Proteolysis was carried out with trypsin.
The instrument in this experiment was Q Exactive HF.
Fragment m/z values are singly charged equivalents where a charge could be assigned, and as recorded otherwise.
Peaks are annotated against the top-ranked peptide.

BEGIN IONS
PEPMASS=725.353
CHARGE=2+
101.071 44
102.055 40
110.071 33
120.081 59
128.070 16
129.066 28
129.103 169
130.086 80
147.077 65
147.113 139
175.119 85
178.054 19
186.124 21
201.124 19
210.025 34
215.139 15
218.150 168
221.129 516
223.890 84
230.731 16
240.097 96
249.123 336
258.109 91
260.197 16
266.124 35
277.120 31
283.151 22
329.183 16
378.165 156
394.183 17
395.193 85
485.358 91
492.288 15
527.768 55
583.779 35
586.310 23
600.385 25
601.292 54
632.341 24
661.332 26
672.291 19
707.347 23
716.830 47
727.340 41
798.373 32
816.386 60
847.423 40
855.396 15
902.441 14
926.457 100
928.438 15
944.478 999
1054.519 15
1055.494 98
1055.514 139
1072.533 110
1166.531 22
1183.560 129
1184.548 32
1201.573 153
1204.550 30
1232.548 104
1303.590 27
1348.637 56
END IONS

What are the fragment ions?
101.071 -> Q immonium, 102.055 -> E immonium, 120.081 -> F immonium, 129.103 -> y1-H2O, 130.086 -> y1-NH3, 147.113 -> y1, 201.124 -> y2-NH3, 218.150 -> y2, 221.129 -> a2, 240.097 -> EQ-H2O internal, 249.123 -> b2, 258.109 -> EQ internal, 277.120 -> FE internal, 329.183 -> y3-H2O, 378.165 -> b3, 527.768 -> y9-H2O^2+, 601.292 -> y10^2+, 632.341 -> y5, 672.291 -> b6-H2O, 716.830 -> precursor-NH3^2+, 727.340 -> PSQREE internal, 847.423 -> y7, 926.457 -> y8-H2O, 944.478 -> y8, 1054.519 -> y9-H2O, 1055.514 -> y9-NH3, 1072.533 -> y9, 1183.560 -> y10-H2O, 1184.548 -> y10-NH3, 1201.573 -> y10, 1204.550 -> a10, 1232.548 -> b10, 1303.590 -> b11, 1348.637 -> y11

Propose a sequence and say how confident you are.
TFEQPSQREEAK
Confidence: very strong, 99%

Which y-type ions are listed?
y1, y2, y5, y7, y8, y9, y10 and y11.

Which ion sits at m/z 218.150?
What appears at m/z 218.150 is y2, namely the last 2 residues (AK), charge 1+.